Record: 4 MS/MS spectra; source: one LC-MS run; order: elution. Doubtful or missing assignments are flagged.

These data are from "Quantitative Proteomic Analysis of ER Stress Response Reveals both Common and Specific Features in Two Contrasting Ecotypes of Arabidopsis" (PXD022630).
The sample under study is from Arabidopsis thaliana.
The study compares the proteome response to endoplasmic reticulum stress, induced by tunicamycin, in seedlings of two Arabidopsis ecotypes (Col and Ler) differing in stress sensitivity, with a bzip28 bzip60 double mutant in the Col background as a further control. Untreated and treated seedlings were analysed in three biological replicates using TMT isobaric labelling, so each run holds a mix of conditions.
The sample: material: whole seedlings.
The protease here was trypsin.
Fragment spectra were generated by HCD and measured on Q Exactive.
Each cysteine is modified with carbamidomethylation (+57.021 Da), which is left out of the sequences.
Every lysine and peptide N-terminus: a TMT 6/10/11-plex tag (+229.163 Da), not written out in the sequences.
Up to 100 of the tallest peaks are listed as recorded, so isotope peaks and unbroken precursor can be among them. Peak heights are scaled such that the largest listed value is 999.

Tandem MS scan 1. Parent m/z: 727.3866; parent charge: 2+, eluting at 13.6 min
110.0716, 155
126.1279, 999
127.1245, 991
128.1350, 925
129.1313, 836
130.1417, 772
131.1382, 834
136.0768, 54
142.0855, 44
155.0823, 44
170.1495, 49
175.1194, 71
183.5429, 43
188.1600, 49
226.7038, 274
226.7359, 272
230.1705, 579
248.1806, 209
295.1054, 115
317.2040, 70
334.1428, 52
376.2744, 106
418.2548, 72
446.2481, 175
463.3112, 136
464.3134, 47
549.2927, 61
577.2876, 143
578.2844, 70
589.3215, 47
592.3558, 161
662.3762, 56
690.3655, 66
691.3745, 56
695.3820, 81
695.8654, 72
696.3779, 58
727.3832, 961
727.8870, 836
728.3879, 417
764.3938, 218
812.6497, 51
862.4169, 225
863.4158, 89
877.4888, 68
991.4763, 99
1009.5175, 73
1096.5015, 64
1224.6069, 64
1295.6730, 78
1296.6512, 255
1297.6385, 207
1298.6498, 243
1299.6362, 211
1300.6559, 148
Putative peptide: SEMLGDESK
Probability correct: 90%
Error: +3.5 ppm; Matched intensity: 77%; Bond coverage: 7 of 8; Observed mass: 1452.759 Da
Fragment matches: [(376.2744, "y1"), (463.3112, "y2"), (592.3558, "y3"), (764.3938, "y5"), (877.4888, "y6"), (317.2040, "b1"), (446.2481, "b2"), (577.2876, "b3"), (690.3655, "b4"), (862.4169, "b6"), (991.4763, "b7"), (418.2548, "a2"), (549.2927, "a3"), (662.3762, "a4"), (727.3832, "parent++"), (230.1705, "cleaved tag"), (126.1279, "tag reporter"), (127.1245, "tag reporter"), (128.1350, "tag reporter"), (129.1313, "tag reporter"), (130.1417, "tag reporter"), (131.1382, "tag reporter"), (464.3134, "y2 13C"), (578.2844, "b3 13C"), (691.3745, "b4 13C"), (727.8870, "parent++ 13C"), (728.3879, "parent++ 13C2"), (863.4158, "b6 13C")]

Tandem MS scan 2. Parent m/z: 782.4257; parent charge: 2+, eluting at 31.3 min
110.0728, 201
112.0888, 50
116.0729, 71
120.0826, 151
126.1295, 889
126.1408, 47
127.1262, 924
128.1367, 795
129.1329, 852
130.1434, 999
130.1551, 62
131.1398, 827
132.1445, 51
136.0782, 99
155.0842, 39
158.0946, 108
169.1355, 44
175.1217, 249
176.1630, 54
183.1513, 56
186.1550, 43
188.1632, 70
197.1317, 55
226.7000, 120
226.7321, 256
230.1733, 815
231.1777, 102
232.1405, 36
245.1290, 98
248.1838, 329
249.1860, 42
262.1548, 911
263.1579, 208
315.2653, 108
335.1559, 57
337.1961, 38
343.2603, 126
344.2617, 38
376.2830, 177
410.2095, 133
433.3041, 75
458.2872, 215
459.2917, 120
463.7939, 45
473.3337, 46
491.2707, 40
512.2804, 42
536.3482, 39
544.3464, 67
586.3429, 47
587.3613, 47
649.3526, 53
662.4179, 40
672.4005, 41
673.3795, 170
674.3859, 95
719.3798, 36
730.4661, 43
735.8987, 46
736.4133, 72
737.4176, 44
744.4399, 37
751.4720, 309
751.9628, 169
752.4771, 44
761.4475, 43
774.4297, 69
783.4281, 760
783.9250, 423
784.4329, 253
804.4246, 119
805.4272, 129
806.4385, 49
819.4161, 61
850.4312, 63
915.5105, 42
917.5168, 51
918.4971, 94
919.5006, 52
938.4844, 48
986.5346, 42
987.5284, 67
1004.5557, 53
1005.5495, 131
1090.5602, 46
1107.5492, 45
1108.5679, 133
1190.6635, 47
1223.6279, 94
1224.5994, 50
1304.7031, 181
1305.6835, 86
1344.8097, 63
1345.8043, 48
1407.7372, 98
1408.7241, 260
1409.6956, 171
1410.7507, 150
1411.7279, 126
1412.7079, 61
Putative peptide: unknown
Observed mass: 1562.837 Da

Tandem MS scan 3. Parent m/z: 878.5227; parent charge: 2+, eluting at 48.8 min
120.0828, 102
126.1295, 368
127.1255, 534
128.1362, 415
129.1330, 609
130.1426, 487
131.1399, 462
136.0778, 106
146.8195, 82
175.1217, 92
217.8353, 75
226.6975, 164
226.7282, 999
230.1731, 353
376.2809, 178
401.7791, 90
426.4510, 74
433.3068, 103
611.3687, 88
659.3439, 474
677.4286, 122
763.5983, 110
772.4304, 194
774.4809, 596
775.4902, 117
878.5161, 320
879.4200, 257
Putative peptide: NWELPLPPFGK
Probability correct: 95%
Error: +10.4 ppm; Matched intensity: 72%; Bond coverage: 6 of 10; Observed mass: 1755.031 Da
Fragment matches: [(376.2809, "y1"), (433.3068, "y2"), (677.4286, "y4"), (774.4809, "y5"), (659.3439, "b3"), (772.4304, "b4"), (878.5161, "parent++"), (120.0828, "imm F"), (230.1731, "cleaved tag"), (126.1295, "tag reporter"), (127.1255, "tag reporter"), (128.1362, "tag reporter"), (129.1330, "tag reporter"), (130.1426, "tag reporter"), (131.1399, "tag reporter"), (775.4902, "y5 13C")]

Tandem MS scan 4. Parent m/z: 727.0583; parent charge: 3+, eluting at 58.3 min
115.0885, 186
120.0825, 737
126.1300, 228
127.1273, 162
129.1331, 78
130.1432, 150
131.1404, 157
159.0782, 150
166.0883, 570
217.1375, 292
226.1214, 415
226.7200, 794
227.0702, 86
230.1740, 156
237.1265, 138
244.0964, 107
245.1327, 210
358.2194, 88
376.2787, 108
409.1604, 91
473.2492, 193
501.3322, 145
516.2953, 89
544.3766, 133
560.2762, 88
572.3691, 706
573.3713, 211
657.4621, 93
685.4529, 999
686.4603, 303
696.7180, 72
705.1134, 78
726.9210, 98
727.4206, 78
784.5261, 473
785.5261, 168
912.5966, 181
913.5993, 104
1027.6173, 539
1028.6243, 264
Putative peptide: unidentified
Observed mass: 2178.153 Da